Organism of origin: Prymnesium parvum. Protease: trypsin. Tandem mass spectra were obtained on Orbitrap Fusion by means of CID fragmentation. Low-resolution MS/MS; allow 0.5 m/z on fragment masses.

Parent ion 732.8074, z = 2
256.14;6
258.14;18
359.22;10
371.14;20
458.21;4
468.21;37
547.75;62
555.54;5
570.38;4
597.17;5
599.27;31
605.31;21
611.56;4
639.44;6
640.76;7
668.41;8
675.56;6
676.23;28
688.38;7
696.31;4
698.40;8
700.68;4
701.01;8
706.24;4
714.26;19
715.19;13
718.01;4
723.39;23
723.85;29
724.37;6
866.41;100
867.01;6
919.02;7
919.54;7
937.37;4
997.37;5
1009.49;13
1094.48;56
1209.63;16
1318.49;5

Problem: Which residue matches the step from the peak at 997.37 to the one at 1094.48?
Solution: The difference is 97.11, which corresponds to proline (P), residue mass 97.05.

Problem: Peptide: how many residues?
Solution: It contains 14 residues.

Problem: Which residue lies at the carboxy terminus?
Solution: K (lysine).

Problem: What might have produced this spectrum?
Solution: (+42.01)-AAADPMPADM(+15.99)AAM(+15.99)K (99%)

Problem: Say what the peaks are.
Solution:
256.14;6 b3
258.14;18 n/a
359.22;10 n/a
371.14;20 b4
458.21;4 n/a
468.21;37 b5
547.75;62 y10²⁺
555.54;5 n/a
570.38;4 n/a
597.17;5 n/a
599.27;31 b6
605.31;21 y11²⁺
611.56;4 n/a
639.44;6 n/a
640.76;7 y12²⁺
668.41;8 a7
675.56;6 n/a
676.23;28 y13²⁺
688.38;7 n/a
696.31;4 b7
698.40;8 y6
700.68;4 n/a
701.01;8 n/a
706.24;4 n/a
714.26;19 n/a
715.19;13 n/a
718.01;4 n/a
723.39;23 n/a
723.85;29 prec-H2O²⁺
724.37;6 n/a
866.41;100 y8
867.01;6 n/a
919.02;7 n/a
919.54;7 n/a
937.37;4 n/a
997.37;5 y9
1009.49;13 n/a
1094.48;56 y10
1209.63;16 y11
1318.49;5 b13